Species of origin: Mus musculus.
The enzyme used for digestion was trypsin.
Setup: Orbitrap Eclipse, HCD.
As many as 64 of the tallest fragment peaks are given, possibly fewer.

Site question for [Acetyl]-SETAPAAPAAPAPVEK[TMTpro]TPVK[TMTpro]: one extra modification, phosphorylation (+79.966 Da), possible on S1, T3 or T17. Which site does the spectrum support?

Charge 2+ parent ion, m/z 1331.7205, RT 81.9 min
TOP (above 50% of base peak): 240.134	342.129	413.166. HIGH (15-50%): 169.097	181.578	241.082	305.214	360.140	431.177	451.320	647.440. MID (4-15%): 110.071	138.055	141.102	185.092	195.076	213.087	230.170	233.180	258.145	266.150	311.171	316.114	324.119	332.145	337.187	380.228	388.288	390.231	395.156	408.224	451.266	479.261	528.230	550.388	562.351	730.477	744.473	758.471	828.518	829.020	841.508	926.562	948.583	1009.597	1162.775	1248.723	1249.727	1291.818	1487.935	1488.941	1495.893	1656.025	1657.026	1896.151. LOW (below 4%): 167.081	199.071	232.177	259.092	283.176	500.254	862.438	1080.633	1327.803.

Modified at T17: [Acetyl]-SETAPAAPAAPAPVEK[TMTpro]T[Phospho]PVK[TMTpro]. ion(s): b3 at 360.140, b4 at 431.177 and b5 at 528.230 | fits: T17 | does not fit: T3. The modification must be on T17, not on S1, to fit b3 at 360.140, b4 at 431.177 and b5 at 528.230.

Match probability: 0.99
Annotated peaks:
141.102  int(AP-CO)
169.097  int(AP)
240.134  int(APA)
241.082  b2-H2O
259.092  b2
266.150  int(PAP)
305.214  intact tag
311.171  int(APAA)
332.145  a3
337.187  int(PAAP)
342.129  b3-H2O
360.140  b3
408.224  int(PAAPA)
413.166  b4-H2O
431.177  b4
451.320  y1
479.261  int(PAAPAA)
528.230  b5
550.388  y2
562.351  int(EK[TMTpro])
647.440  y3
730.477  y4-H3PO4
758.471  int(PVEK[TMTpro])
828.518  y10-H3PO4^2+
926.562  int(PAPVEK[TMTpro])
1162.775  y5-H3PO4
1291.818  y6-H3PO4
1487.935  y8-H3PO4
1488.941  y8-H3PO4 iso1
1656.025  y10-H3PO4
1657.026  y10-H3PO4 iso1